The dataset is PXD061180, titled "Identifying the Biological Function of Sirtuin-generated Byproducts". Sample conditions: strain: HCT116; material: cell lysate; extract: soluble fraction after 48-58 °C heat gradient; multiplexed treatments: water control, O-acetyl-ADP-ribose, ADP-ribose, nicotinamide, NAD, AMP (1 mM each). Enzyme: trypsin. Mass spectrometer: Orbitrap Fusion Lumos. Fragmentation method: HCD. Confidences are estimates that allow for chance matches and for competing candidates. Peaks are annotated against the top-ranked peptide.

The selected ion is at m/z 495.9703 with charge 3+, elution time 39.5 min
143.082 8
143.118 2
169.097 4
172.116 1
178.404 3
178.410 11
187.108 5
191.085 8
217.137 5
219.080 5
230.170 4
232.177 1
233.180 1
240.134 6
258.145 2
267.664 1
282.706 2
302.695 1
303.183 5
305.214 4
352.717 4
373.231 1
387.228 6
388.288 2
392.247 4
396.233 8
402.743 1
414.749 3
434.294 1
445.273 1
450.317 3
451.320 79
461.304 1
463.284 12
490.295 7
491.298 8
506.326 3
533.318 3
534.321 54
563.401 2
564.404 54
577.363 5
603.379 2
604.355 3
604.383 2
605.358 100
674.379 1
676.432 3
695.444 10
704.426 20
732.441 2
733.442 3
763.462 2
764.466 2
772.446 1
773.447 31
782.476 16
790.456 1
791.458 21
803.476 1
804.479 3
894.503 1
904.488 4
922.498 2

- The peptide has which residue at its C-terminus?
  Lysine, i.e. K.

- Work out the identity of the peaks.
  451.32	y1 +K(+304.21)
564.40	y2 +L
282.71	y2^2
695.44	y3 +M
782.48	y4 +S
392.25	b1 +(+304.21)-S
463.28	b2 +A
534.32	b3 +A
605.36	b4 +A
704.43	b5 +V
791.46	b6 +S
922.50	b7 +M
434.29	y1-NH3
764.47	y4-H2O
445.27	b2-H2O
773.45	b6-H2O
904.49	b7-H2O
506.33	a3
577.36	a4
676.43	a5
763.46	a6
894.50	a7
490.30	prec-NH3^3
143.08	AA internal
169.10	VS-H2O internal
187.11	VS internal
191.09	SM-CO internal
219.08	SM internal
240.13	AVS-H2O internal
258.15	AVS internal
305.21	whole tag

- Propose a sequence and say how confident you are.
  (+304.21)-SAAAVSMLK(+304.21)
Match probability: 99%

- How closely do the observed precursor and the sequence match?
  Expected m/z 495.9700; deviation +0.6 ppm.

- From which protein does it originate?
  Proteasome subunit alpha type-4 (PSMA4, P25789), residues 168 to 176.

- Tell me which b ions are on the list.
  b1, b2, b3, b4, b5, b6 and b7.